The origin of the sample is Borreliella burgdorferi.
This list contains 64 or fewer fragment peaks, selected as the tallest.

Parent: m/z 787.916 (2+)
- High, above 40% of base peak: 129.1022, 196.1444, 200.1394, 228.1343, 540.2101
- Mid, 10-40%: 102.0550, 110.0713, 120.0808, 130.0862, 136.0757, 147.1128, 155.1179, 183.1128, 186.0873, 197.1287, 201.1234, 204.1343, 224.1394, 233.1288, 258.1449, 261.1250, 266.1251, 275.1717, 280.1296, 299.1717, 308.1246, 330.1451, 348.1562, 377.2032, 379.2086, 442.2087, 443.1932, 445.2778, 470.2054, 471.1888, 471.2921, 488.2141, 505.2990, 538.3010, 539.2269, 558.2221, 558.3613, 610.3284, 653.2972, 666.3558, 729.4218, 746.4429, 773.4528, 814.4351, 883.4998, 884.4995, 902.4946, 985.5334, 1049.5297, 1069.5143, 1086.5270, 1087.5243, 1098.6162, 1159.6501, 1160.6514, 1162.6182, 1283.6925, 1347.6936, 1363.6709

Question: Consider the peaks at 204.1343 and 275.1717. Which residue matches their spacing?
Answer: They sit 71.0374 apart, and that matches alanine (A) (residue mass 71.0371).

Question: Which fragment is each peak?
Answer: 200.1394 [a2]; 129.1022 [y1-H2O]; 228.1343 [b2]; 773.4528 [y8]; 445.2778 [y5]; 275.1717 [y3]; 147.1128 [y1]; 902.4946 [y9]; 1347.6936 [y13]; 1049.5297 [y10]; 1098.6162 [y11-CH4SO]; 204.1343 [y2]; 1283.6925 [y13-CH4SO]; 558.3613 [y6]; 130.0862 [y1-NH3]; 985.5334 [y10-CH4SO]; 258.1449 [y3-NH3]; 299.1717 [internal IGQ]; 1162.6182 [y11]; 102.0550 [imm. E]

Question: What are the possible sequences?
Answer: NIGQLM(ox)ESQLGLAGK
P(correct): 99%

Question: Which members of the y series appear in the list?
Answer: y1, y2, y3, y5, y6, y8, y9, y10, y11 and y13.

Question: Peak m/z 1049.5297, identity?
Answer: At m/z 1049.5297: y10, corresponding to the last 10 residues (MESQLGLAGK), charge 1+.

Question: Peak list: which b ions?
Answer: b2.